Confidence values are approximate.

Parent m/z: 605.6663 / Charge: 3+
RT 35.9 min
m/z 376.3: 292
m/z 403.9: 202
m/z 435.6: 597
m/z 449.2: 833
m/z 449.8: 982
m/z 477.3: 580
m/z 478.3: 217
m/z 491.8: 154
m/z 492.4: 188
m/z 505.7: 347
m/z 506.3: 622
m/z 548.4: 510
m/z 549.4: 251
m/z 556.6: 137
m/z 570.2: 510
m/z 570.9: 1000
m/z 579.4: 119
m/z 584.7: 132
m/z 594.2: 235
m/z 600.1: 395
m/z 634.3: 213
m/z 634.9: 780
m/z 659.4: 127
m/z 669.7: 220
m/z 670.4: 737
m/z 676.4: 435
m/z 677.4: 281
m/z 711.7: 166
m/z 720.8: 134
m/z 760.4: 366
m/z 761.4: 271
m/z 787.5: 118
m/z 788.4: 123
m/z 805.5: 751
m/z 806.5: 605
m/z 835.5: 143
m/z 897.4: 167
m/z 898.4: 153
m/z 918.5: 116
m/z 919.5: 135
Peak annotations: 449.2 [b6^2+] | 805.5 [y5] | 477.3 [y2] | 548.4 [y3] | 570.2 [b8^2+] | 676.4 [y4] | 760.4 [b5] | 505.7 [b7^2+] | 376.3 [y1] | 549.4 [y3 isotope] | 478.3 [y2 isotope] | 634.3 [b9^2+] | 897.4 [b6] | 720.8 [b11^2+] | 659.4 [y4-17] | 788.4 [y5-17] | 787.5 [y5-18] | 918.5 [y6]
Best candidate: [TMT6plex]-EALGC[Carbamidomethyl]HIEQATK[TMT6plex]
Confidence: 0.99
Formula: C72[13C]8H133N19[15N]2O24S
Monoisotopic mass: 1813.9762 Da
Mass error: +0.5 ppm
Intensity explained: 42%
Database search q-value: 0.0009
Protein's organism: Homo sapiens

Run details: Derived from Homo sapiens. Recorded for this sample: run type: fraction series; strain: Jurkat; material: cells; health: T-cell acute lymphoblastic leukemia cell line; time: 4 hours; tmt channels: vehicle (DMSO) x3, ALV1 1 µM, ALV2 1 µM; fraction: 2. The peptides result from digestion with trypsin. Instrument used: Orbitrap Fusion Lumos. Fragmentation used: CID. Fragment masses are of low resolution, good to about 0.5 m/z.